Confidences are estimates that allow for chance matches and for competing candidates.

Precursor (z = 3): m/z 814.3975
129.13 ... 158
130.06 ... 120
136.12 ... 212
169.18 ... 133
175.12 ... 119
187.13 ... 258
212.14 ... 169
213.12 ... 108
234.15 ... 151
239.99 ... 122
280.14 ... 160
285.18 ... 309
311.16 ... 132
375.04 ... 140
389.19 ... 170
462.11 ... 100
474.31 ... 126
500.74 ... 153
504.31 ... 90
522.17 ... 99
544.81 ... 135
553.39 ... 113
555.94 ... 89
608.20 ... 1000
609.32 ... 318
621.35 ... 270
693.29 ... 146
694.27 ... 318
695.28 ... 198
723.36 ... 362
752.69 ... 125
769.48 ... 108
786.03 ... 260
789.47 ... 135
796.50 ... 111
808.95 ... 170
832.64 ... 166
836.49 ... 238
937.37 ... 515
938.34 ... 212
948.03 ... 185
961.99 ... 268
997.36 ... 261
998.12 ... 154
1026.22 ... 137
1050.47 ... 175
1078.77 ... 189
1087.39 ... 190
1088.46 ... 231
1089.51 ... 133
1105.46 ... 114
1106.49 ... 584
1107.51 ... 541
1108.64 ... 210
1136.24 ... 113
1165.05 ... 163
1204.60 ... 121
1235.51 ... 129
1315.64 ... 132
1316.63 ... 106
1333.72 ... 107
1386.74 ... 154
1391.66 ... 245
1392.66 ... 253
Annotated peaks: 234.15 is y2 +SK; 608.20 is y5 +PNY; 723.36 is y6 +D; 836.49 is y7 +I; 937.37 is y8 +T; 1050.47 is y9 +I; 961.99 is y18(2+); 1136.24 is y21(2+) +NYA; 285.18 is b3 +LGN; 1391.66 is b14; 129.13 is y1-H2O; 136.12 is immonium Y; 609.32 is y5 M+1; 938.34 is y8 M+1; 1392.66 is b14 M+1
Rank 1: LGNYAGAVRDCEAAITIDPNYSK
Probability: 90%
Formula: C105H165N29O36S; Calculated monoisotopic mass: 2440.1693 Da; Bonds covered: 9 of 22; Stretches of unproven order: L1-G2, Y4-A5, G6-A14, P19-Y21, S22-K23

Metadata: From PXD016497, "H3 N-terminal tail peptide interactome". Derived from Xenopus laevis. Digestion was done with trypsin. Setup: Orbitrap Fusion, HCD. Expect fragment mass errors of up to 0.5 m/z.